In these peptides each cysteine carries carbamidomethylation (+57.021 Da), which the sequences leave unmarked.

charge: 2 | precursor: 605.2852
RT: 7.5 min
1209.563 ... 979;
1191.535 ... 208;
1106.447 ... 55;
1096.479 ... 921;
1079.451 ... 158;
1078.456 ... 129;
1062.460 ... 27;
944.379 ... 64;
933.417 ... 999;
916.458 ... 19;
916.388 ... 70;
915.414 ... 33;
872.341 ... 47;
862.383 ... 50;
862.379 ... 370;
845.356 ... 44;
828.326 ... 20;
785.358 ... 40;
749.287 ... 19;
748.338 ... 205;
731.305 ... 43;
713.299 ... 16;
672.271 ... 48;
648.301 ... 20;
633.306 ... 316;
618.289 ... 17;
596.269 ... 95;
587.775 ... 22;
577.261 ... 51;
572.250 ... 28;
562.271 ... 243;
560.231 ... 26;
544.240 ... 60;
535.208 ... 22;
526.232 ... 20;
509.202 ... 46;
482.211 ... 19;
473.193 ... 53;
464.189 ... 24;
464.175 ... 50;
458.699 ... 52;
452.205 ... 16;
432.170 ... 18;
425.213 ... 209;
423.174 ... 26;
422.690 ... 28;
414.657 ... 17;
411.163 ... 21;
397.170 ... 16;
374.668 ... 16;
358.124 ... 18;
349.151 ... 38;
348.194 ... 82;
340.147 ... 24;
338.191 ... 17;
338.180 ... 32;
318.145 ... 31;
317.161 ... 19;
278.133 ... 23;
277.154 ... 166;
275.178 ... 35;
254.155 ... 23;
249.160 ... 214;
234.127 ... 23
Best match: IYANDAHSYR (0.99)
Modifications: none
Share of listed intensity explained: 82%
Bonds covered: 8 of 9
Protein match: Threonine--tRNA ligase (thrS, B2UMJ4)
Order not shown by the fragments: Y9-R10
Fragment ions: 249.16 a2, 277.15 b2, 317.16 y5 2+, 338.18 y2, 348.19 b3, 349.15 int. YAN, 374.67 y6 2+, 411.16 int. DAHS, 422.69 y7-H2O 2+, 423.17 y7-NH3 2+, 425.21 y3, 458.70 y8-NH3 2+, 464.18 int. YAND, 560.23 b5-NH3, 562.27 y4, 577.26 b5, 633.31 y5, 648.30 b6, 731.31 y6-NH3, 748.34 y6, 785.36 b7, 845.36 y7-NH3, 862.38 y7, 915.41 y8-H2O, 916.39 y8-NH3, 933.42 y8, 1078.46 y9-H2O, 1079.45 y9-NH3, 1096.48 y9, 1209.56 parent

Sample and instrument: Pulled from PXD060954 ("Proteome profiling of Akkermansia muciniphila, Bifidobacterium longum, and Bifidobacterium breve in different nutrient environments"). The analysed material came from Akkermansia muciniphila ATCC BAA-835. Experimental condition: strain: ATCC BAA-835; treatment: monoculture; medium: BHI base medium; material: cell pellet; time: 24 h. The proteins underwent trypsin digestion. Acquisition was done on timsTOF Pro.